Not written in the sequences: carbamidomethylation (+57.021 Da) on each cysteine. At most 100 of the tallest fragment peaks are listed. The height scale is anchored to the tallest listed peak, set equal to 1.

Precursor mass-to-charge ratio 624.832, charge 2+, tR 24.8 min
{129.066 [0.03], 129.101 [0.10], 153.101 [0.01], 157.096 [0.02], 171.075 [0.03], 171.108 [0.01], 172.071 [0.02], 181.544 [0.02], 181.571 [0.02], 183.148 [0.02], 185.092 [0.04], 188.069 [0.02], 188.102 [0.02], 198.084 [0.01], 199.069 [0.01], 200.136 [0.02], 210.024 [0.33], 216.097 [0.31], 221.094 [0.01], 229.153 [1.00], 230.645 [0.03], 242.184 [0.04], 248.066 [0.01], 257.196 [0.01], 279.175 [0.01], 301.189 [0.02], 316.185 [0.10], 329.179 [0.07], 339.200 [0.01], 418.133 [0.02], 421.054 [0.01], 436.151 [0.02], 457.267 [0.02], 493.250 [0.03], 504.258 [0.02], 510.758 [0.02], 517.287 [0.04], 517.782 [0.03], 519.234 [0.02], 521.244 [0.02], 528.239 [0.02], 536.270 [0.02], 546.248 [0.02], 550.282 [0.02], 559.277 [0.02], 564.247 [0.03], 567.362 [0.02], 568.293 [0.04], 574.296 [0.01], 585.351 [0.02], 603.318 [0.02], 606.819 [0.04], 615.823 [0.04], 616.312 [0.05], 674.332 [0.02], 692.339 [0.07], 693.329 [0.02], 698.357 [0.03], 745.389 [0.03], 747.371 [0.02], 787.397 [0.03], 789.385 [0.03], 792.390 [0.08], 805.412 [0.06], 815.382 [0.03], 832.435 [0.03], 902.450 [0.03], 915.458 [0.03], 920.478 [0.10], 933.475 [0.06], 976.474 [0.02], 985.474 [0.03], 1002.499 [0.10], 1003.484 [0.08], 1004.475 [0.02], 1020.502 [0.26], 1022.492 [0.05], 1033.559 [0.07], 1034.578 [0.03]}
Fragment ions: 229.15 (y(2)); 216.10 (b(2)); 1020.50 (b(9)); 316.19 (y(3)); 920.48 (y(8)); 1002.50 (b(9)-H2O); 792.39 (y(7)); 1003.48 (b(9)-NH3); 329.18 (b(3)); 1033.56 (y(9)); 933.48 (b(8)); 616.31 (prec-NH3^2); 615.82 (prec-H2O^2); 517.29 (y(9)^2); 242.18 (internal LK); 185.09 (internal SP); 832.44 (b(7)); 745.39 (b(6)); 915.46 (b(8)-H2O); 550.28 (b(10)-H2O^2); 157.10 (internal SP-CO); 559.28 (b(10)^2); 504.26 (y(5)); 510.76 (b(9)^2); 188.10 (a(2)); 567.36 (b(5)-H2O); 457.27 (b(4)); 301.19 (a(3)); 574.30 (y(10)^2); 199.07 (b(2)-NH3); 198.08 (b(2)-H2O); 257.20 (internal KK)
Proposed peptide: TNLKKCSTSPL, very strong
Matched intensity: 65% | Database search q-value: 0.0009 | Species: Homo sapiens | Stretches of unproven order: K5-C6

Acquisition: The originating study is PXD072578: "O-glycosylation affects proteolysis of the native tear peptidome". The sample was taken from Homo sapiens. Experimental condition: material: tear fluid; extract: endogenous peptides (10 kDa filtrate). Digestion: none; peptides measured without protease treatment. Measured on Orbitrap Eclipse (HCD).